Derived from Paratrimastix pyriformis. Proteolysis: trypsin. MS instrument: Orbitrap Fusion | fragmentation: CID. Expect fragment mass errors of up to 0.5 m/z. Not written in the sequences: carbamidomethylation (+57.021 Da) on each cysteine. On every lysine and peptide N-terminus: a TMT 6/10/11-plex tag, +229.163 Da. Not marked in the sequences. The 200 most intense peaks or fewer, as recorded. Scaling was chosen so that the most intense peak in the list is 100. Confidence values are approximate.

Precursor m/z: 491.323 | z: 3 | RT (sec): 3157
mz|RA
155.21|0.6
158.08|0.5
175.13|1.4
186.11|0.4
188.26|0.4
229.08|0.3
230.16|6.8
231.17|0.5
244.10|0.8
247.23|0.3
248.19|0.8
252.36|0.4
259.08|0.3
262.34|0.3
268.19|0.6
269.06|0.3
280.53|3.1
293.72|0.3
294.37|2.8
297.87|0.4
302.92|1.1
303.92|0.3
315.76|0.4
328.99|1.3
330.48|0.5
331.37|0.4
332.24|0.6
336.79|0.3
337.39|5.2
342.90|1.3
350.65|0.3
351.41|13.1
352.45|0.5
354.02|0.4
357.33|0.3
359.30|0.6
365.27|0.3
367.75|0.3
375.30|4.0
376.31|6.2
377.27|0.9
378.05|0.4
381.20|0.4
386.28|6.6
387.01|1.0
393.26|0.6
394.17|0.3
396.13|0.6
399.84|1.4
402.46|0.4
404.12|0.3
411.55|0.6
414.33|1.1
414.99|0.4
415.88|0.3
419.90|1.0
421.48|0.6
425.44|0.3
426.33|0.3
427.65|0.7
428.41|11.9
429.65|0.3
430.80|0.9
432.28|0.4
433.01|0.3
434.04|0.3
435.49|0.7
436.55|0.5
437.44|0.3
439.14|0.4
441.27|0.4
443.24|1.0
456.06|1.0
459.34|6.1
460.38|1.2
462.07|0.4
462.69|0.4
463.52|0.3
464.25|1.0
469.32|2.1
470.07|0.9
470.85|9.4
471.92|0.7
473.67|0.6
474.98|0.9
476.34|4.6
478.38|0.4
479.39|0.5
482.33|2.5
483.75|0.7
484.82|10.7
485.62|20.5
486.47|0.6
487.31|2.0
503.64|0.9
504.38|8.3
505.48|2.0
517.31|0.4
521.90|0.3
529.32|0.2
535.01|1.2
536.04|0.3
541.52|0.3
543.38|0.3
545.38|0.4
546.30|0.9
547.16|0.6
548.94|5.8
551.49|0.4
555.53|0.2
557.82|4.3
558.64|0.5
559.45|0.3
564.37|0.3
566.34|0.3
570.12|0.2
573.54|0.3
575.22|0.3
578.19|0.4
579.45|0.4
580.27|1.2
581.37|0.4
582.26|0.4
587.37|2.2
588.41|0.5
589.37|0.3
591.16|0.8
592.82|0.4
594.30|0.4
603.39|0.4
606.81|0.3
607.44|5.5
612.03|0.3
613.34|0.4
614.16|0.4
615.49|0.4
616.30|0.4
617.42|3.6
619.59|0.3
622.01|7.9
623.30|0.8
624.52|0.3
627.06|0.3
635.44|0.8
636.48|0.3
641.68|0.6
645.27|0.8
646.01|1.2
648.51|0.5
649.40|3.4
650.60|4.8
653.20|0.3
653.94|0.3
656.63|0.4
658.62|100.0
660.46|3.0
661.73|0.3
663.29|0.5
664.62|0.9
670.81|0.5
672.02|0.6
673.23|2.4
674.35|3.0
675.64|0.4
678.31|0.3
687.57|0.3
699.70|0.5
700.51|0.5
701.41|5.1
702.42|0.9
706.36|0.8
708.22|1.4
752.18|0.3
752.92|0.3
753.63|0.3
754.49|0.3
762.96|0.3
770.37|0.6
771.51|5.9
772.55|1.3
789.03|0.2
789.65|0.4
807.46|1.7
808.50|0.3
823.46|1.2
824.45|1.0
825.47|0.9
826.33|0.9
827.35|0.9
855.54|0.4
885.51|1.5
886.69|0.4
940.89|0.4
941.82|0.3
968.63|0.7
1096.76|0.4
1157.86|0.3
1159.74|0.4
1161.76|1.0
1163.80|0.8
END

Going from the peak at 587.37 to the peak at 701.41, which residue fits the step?
A residue mass of 114.04, that of asparagine (N), matches the observed gap of 114.04.

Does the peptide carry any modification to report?
None to report.

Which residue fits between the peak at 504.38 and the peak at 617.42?
Peak-to-peak difference 113.04; matches leucine or isoleucine (L/I), residue mass 113.08.

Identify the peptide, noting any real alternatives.
- KNPGLQK, probability 99%

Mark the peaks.
b1^2 (294.37) | b2^2 (351.41) | y1 (376.31) | y1+i (377.27) | y5^2 (386.28) | b4^2 (428.41) | b5^2 (484.82) | p-H2O^3 (485.62) | y2 (504.38) | y2+i (505.48) | b6^2 (548.94) | b1 (587.37) | b1+i (588.41) | y3 (617.42) | y4 (674.35) | b2 (701.41) | b2+i (702.42) | y5 (771.51) | y5+i (772.55)

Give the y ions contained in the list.
y1, y2, y3, y4 and y5.

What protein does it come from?
Uridylate kinase (PAPYR_3093, A0ABQ8UTF8), residues 157 to 163.

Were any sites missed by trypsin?
Yes: after K1 (1 in all).